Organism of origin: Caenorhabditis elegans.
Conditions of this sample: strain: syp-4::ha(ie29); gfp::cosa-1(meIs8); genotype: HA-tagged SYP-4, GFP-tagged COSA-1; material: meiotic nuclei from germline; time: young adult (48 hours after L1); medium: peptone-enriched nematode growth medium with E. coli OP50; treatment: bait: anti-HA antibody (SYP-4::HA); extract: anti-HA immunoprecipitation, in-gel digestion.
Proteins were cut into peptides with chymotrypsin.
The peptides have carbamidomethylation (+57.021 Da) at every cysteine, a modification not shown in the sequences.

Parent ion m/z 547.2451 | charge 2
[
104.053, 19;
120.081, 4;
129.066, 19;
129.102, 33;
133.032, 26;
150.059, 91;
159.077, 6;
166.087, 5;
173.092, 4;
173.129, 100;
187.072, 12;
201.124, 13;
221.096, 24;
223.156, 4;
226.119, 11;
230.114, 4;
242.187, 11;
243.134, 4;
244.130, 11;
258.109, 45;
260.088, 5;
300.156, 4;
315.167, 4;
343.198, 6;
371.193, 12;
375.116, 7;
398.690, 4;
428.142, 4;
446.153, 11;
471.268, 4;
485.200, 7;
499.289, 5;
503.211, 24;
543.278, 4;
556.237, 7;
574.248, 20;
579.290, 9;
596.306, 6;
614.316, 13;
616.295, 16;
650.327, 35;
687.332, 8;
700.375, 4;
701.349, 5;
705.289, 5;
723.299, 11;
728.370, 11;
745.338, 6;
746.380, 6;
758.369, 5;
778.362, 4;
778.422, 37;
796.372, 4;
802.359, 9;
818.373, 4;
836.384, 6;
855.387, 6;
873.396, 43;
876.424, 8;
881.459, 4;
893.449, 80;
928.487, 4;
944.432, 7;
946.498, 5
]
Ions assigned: 104.053 immonium M; 129.066 b(2); 150.059 y(1); 221.096 y(2); 230.114 a(3); 258.109 b(3); 260.088 internal DSG; 300.156 internal GEL; 343.198 a(4); 371.193 b(4); 375.116 internal DSGD; 499.289 b(5); 503.211 y(10)-NH3²⁺; 596.306 b(6)-H2O; 614.316 b(6); 701.349 b(7); 705.289 y(7)-H2O; 723.299 y(7); 758.369 b(8); 818.373 y(8)-H2O; 836.384 y(8); 855.387 b(9)-H2O; 873.396 b(9); 944.432 b(10)
Match: AGELKDSGDAM
Estimated probability: 99%
Alternative assignments: none
PTMs: none
Calculated mass: 1092.4757 Da
Precursor mass error: -0.1 ppm
Matched intensity: 40%
Backbone bonds with an ion: 9 of 10
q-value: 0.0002
Protein: Uncharacterized oxidoreductase F53C11.3 (decr-1.1, Q93761)
Residues: 222-232
Taxon: Caenorhabditis elegans
Measured neutral mass: 1092.476 Da
Cleavage: one end was not made by the enzyme
Order not fixed by the main ion series: A1-G2